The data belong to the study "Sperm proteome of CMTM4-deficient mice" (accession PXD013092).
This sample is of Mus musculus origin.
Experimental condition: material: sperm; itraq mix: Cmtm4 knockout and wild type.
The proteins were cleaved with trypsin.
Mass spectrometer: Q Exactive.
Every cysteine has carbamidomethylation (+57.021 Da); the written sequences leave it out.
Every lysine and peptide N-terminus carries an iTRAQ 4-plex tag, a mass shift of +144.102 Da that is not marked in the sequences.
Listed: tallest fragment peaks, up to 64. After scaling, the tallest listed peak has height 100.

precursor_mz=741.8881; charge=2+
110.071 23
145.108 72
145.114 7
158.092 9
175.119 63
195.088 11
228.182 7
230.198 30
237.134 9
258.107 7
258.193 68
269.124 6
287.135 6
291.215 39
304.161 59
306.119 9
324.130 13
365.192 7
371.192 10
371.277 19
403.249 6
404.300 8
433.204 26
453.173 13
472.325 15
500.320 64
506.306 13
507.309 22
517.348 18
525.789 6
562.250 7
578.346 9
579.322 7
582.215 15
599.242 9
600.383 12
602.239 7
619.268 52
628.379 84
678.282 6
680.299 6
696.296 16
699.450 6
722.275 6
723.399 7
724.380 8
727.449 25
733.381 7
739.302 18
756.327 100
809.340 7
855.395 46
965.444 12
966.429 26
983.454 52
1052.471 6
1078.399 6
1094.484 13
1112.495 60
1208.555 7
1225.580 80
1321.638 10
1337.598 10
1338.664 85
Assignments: {"110.071": "imm H", "145.108": "intact tag", "158.092": "y1-17", "175.119": "y1", "195.088": "HG internal", "230.198": "a1", "237.134": "VH internal", "258.107": "EQ internal", "258.193": "b1", "287.135": "y2-17", "304.161": "y2", "306.119": "HGE-18 internal", "324.130": "HGE internal", "365.192": "QVH internal", "371.192": "LEQ internal", "371.277": "b2", "433.204": "y3", "453.173": "HGEE internal", "472.325": "a3", "500.320": "b3", "525.789": "b8^2+", "562.250": "y4", "600.383": "a4", "602.239": "y5-17", "619.268": "y5", "628.379": "b4", "699.450": "a5", "727.449": "b5", "733.381": "precursor-17^2+", "739.302": "y6-17", "756.327": "y6", "855.395": "y7", "965.444": "y8-18", "966.429": "y8-17", "983.454": "y8", "1094.484": "y9-18", "1112.495": "y9", "1208.555": "y10-17", "1225.580": "y10"}
Best hit: LLEQVHGEEER
How sure: near certain
Monoisotopic mass: 1481.7596 Da
Precursor mass error: +1.4 ppm
Matched intensity: 77%
Bonds covered: 10 of 10
Taxon: Mus musculus
Measured neutral mass: 1481.762 Da
Order not shown by the fragments: none